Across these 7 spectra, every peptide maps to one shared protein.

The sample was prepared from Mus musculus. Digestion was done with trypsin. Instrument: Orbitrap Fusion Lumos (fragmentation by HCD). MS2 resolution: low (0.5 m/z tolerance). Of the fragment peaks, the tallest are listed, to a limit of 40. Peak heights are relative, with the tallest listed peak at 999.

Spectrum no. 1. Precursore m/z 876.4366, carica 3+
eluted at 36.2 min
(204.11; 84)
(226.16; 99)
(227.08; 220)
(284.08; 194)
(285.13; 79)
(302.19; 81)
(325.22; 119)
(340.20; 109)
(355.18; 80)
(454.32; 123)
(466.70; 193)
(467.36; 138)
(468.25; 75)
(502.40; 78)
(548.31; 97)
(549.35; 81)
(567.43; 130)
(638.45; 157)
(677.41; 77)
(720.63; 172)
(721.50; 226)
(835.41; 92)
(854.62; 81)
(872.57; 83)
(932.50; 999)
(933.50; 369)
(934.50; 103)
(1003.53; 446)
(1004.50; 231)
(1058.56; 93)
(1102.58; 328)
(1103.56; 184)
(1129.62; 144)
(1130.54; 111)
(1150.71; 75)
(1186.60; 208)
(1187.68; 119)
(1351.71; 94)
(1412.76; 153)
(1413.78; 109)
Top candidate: PQVELASFGEAGPEIVAPSAEGTAGSR (99%)
Annotation:
(204.11; 84) <?>
(226.16; 99) <b_2>
(227.08; 220) <?>
(284.08; 194) <?>
(285.13; 79) <?>
(302.19; 81) <y_3-NH3>
(325.22; 119) <b_3>
(340.20; 109) <?>
(355.18; 80) <?>
(454.32; 123) <b_4>
(466.70; 193) <y_10^2+>
(467.36; 138) <?>
(468.25; 75) <?>
(502.40; 78) <y_11^2+>
(548.31; 97) <y_6>
(549.35; 81) <?>
(567.43; 130) <b_5>
(638.45; 157) <b_6>
(677.41; 77) <y_7>
(720.63; 172) <?>
(721.50; 226) <y_15^2+>
(835.41; 92) <y_9>
(854.62; 81) <?>
(872.57; 83) <b_8>
(932.50; 999) <y_10>
(933.50; 369) <y_10 M+1>
(934.50; 103) <?>
(1003.53; 446) <y_11>
(1004.50; 231) <y_11 M+1>
(1058.56; 93) <b_10>
(1102.58; 328) <y_12>
(1103.56; 184) <y_12 M+1>
(1129.62; 144) <b_11>
(1130.54; 111) <b_11 M+1>
(1150.71; 75) <?>
(1186.60; 208) <b_12>
(1187.68; 119) <b_12 M+1>
(1351.71; 94) <?>
(1412.76; 153) <b_14>
(1413.78; 109) <b_14 M+1>

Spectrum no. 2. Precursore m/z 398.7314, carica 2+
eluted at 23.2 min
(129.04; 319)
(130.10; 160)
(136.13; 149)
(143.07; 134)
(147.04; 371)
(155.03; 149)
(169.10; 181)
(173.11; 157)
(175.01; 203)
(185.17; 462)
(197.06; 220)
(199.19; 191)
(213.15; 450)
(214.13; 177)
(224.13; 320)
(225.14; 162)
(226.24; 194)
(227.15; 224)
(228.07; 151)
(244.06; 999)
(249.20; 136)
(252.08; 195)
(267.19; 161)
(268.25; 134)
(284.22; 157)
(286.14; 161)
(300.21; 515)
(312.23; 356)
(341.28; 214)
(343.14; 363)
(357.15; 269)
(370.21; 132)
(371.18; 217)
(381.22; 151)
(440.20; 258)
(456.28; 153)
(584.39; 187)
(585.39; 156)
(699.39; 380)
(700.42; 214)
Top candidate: PDVQLPK (99%)
Annotation:
(129.04; 319) <y_1-H2O>
(130.10; 160) <?>
(136.13; 149) <?>
(143.07; 134) <?>
(147.04; 371) <y_1>
(155.03; 149) <?>
(169.10; 181) <?>
(173.11; 157) <?>
(175.01; 203) <?>
(185.17; 462) <a_2>
(197.06; 220) <?>
(199.19; 191) <?>
(213.15; 450) <b_2>
(214.13; 177) <?>
(224.13; 320) <?>
(225.14; 162) <?>
(226.24; 194) <y_2-H2O>
(227.15; 224) <y_2-NH3>
(228.07; 151) <?>
(244.06; 999) <y_2>
(249.20; 136) <?>
(252.08; 195) <?>
(267.19; 161) <?>
(268.25; 134) <?>
(284.22; 157) <a_3>
(286.14; 161) <?>
(300.21; 515) <?>
(312.23; 356) <b_3>
(341.28; 214) <?>
(343.14; 363) <?>
(357.15; 269) <y_3>
(370.21; 132) <?>
(371.18; 217) <?>
(381.22; 151) <?>
(440.20; 258) <b_4>
(456.28; 153) <?>
(584.39; 187) <y_5>
(585.39; 156) <?>
(699.39; 380) <y_6>
(700.42; 214) <y_6 M+1>

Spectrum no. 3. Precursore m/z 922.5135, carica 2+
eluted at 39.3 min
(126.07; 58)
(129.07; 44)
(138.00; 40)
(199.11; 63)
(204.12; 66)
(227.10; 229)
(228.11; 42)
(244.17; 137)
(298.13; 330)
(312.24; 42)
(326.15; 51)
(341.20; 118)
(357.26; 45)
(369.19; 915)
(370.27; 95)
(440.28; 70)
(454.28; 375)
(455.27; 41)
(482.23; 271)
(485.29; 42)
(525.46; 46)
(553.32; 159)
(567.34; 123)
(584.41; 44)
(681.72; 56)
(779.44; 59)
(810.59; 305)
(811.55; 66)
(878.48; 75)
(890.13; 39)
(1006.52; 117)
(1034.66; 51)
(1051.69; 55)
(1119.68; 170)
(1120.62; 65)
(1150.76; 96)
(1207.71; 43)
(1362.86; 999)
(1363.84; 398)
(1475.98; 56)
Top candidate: PEAAIPDVQLPEVQLPK (99%)
Annotation:
(126.07; 58) <?>
(129.07; 44) <y_1-H2O>
(138.00; 40) <?>
(199.11; 63) <a_2>
(204.12; 66) <?>
(227.10; 229) <b_2>
(228.11; 42) <?>
(244.17; 137) <y_2>
(298.13; 330) <b_3>
(312.24; 42) <?>
(326.15; 51) <?>
(341.20; 118) <a_4>
(357.26; 45) <y_3>
(369.19; 915) <b_4>
(370.27; 95) <b_4 M+1>
(440.28; 70) <?>
(454.28; 375) <a_5>
(455.27; 41) <?>
(482.23; 271) <b_5>
(485.29; 42) <y_4>
(525.46; 46) <?>
(553.32; 159) <?>
(567.34; 123) <y_5-NH3>
(584.41; 44) <y_5>
(681.72; 56) <?>
(779.44; 59) <?>
(810.59; 305) <y_7>
(811.55; 66) <y_7 M+1>
(878.48; 75) <?>
(890.13; 39) <?>
(1006.52; 117) <a_10>
(1034.66; 51) <?>
(1051.69; 55) <y_9>
(1119.68; 170) <?>
(1120.62; 65) <?>
(1150.76; 96) <y_10>
(1207.71; 43) <?>
(1362.86; 999) <y_12>
(1363.84; 398) <y_12 M+1>
(1475.98; 56) <y_13>

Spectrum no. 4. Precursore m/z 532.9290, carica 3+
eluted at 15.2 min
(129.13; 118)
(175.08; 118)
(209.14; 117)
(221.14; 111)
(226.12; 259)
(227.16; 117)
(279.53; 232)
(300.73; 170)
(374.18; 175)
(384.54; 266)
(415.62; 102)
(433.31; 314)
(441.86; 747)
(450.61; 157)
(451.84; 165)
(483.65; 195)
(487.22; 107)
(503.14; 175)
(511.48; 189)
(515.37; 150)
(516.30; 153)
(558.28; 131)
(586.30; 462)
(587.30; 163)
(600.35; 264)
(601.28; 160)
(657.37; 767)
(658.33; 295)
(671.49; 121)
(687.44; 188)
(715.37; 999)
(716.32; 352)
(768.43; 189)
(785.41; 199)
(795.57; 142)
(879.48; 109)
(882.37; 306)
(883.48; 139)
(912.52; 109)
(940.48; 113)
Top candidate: SRGEGVEPQGPEAQR (99%)
Annotation:
(129.13; 118) <?>
(175.08; 118) <y_1>
(209.14; 117) <?>
(221.14; 111) <?>
(226.12; 259) <b_2-H2O>
(227.16; 117) <?>
(279.53; 232) <?>
(300.73; 170) <y_5^2+>
(374.18; 175) <y_3>
(384.54; 266) <?>
(415.62; 102) <?>
(433.31; 314) <?>
(441.86; 747) <y_8^2+>
(450.61; 157) <?>
(451.84; 165) <?>
(483.65; 195) <?>
(487.22; 107) <b_5>
(503.14; 175) <y_4>
(511.48; 189) <?>
(515.37; 150) <?>
(516.30; 153) <?>
(558.28; 131) <a_6>
(586.30; 462) <b_6>
(587.30; 163) <b_6 M+1>
(600.35; 264) <y_5>
(601.28; 160) <?>
(657.37; 767) <y_6>
(658.33; 295) <y_6 M+1>
(671.49; 121) <?>
(687.44; 188) <?>
(715.37; 999) <b_7>
(716.32; 352) <b_7 M+1>
(768.43; 189) <?>
(785.41; 199) <y_7>
(795.57; 142) <?>
(879.48; 109) <?>
(882.37; 306) <y_8>
(883.48; 139) <y_8 M+1>
(912.52; 109) <?>
(940.48; 113) <b_9>

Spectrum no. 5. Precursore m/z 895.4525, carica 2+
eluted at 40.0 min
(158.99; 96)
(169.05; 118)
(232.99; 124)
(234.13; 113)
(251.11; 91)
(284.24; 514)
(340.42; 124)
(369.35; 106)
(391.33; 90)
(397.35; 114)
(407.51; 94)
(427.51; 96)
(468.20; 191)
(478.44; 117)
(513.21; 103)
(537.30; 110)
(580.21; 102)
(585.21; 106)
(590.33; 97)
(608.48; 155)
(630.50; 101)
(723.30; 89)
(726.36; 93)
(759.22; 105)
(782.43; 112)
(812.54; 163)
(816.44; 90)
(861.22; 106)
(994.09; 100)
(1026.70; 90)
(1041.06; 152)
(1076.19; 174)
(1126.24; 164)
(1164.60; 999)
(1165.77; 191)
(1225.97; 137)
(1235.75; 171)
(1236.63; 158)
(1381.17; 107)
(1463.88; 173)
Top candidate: GTPADLAPVDVEFSFPK (99%)
Annotation:
(158.99; 96) <b_2>
(169.05; 118) <?>
(232.99; 124) <?>
(234.13; 113) <?>
(251.11; 91) <?>
(284.24; 514) <?>
(340.42; 124) <?>
(369.35; 106) <?>
(391.33; 90) <y_3>
(397.35; 114) <?>
(407.51; 94) <?>
(427.51; 96) <?>
(468.20; 191) <?>
(478.44; 117) <y_4>
(513.21; 103) <?>
(537.30; 110) <b_6-H2O>
(580.21; 102) <?>
(585.21; 106) <?>
(590.33; 97) <?>
(608.48; 155) <b_7-H2O or y_5-NH3>
(630.50; 101) <?>
(723.30; 89) <b_8>
(726.36; 93) <?>
(759.22; 105) <y_14-H2O^2+>
(782.43; 112) <?>
(812.54; 163) <?>
(816.44; 90) <y_15^2+>
(861.22; 106) <?>
(994.09; 100) <?>
(1026.70; 90) <?>
(1041.06; 152) <?>
(1076.19; 174) <?>
(1126.24; 164) <?>
(1164.60; 999) <y_10>
(1165.77; 191) <?>
(1225.97; 137) <?>
(1235.75; 171) <y_11>
(1236.63; 158) <y_11 M+1>
(1381.17; 107) <?>
(1463.88; 173) <y_13>

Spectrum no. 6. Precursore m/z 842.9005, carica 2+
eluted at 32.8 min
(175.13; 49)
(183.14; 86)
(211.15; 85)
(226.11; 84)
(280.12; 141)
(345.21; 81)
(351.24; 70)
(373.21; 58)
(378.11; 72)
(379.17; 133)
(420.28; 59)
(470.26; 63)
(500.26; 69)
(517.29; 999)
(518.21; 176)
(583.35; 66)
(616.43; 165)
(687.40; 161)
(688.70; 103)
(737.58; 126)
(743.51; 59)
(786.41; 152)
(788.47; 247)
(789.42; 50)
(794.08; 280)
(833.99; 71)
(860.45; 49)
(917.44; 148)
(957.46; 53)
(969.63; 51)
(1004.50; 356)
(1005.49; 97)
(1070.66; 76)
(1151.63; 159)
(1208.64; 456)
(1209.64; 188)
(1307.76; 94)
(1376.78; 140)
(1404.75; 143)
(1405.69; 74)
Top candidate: LPS(ph)VGFSETAVPGSTR (99%)
Annotation:
(175.13; 49) <y_1>
(183.14; 86) <a_2>
(211.15; 85) <b_2>
(226.11; 84) <?>
(280.12; 141) <b_3-H3PO4>
(345.21; 81) <y_3-H2O>
(351.24; 70) <?>
(373.21; 58) <?>
(378.11; 72) <b_3>
(379.17; 133) <b_4-H3PO4>
(420.28; 59) <y_4>
(470.26; 63) <?>
(500.26; 69) <y_5-NH3>
(517.29; 999) <y_5>
(518.21; 176) <y_5 M+1>
(583.35; 66) <b_6-H3PO4>
(616.43; 165) <y_6>
(687.40; 161) <y_7>
(688.70; 103) <?>
(737.58; 126) <y_15-H3PO4^2+>
(743.51; 59) <?>
(786.41; 152) <y_15^2+>
(788.47; 247) <y_8>
(789.42; 50) <y_8 M+1>
(794.08; 280) <parent-H3PO4^2+>
(833.99; 71) <parent-H2O^2+>
(860.45; 49) <?>
(917.44; 148) <y_9>
(957.46; 53) <?>
(969.63; 51) <?>
(1004.50; 356) <y_10>
(1005.49; 97) <y_10 M+1>
(1070.66; 76) <b_11-H3PO4>
(1151.63; 159) <y_11>
(1208.64; 456) <y_12>
(1209.64; 188) <y_12 M+1>
(1307.76; 94) <y_13>
(1376.78; 140) <y_14-H3PO4>
(1404.75; 143) <?>
(1405.69; 74) <?>

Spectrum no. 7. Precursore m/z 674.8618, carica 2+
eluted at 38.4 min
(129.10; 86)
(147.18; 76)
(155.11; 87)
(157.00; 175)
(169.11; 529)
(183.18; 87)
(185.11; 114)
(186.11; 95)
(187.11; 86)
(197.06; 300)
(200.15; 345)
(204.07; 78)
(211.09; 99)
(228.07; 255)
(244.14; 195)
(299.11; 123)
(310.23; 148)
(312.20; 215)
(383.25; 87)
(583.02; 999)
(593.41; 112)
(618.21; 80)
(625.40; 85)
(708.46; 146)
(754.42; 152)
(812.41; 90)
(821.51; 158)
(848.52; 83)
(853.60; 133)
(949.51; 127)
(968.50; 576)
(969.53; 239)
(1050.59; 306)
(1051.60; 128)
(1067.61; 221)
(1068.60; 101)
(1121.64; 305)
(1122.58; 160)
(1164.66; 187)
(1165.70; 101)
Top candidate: LAPVDVEFSFPK (99%)
Annotation:
(129.10; 86) <y_1-H2O>
(147.18; 76) <y_1>
(155.11; 87) <?>
(157.00; 175) <?>
(169.11; 529) <?>
(183.18; 87) <?>
(185.11; 114) <b_2>
(186.11; 95) <?>
(187.11; 86) <?>
(197.06; 300) <?>
(200.15; 345) <?>
(204.07; 78) <?>
(211.09; 99) <?>
(228.07; 255) <?>
(244.14; 195) <y_2>
(299.11; 123) <?>
(310.23; 148) <?>
(312.20; 215) <?>
(383.25; 87) <?>
(583.02; 999) <y_10^2+>
(593.41; 112) <?>
(618.21; 80) <y_11^2+>
(625.40; 85) <y_5>
(708.46; 146) <?>
(754.42; 152) <y_6>
(812.41; 90) <?>
(821.51; 158) <?>
(848.52; 83) <?>
(853.60; 133) <y_7 or b_8-H2O>
(949.51; 127) <?>
(968.50; 576) <y_8>
(969.53; 239) <y_8 M+1>
(1050.59; 306) <y_9-NH3>
(1051.60; 128) <y_9-NH3 M+1>
(1067.61; 221) <y_9>
(1068.60; 101) <y_9 M+1>
(1121.64; 305) <?>
(1122.58; 160) <?>
(1164.66; 187) <y_10>
(1165.70; 101) <y_10 M+1>

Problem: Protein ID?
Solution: Periaxin (Prx, O55103).

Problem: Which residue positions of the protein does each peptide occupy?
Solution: GTPADLAPVDVEFSFPK (146-162), LAPVDVEFSFPK (151-162), PEAAIPDVQLPEVQLPK (457-473), PDVQLPK (524-530), PQVELASFGEAGPEIVAPSAEGTAGSR (1094-1120), SRGEGVEPQGPEAQR (1190-1204), LPSVGFSETAVPGSTR (1367-1382).

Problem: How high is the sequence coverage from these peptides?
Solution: Of the 1391 residues in the protein, the peptides cover 99, or 7%.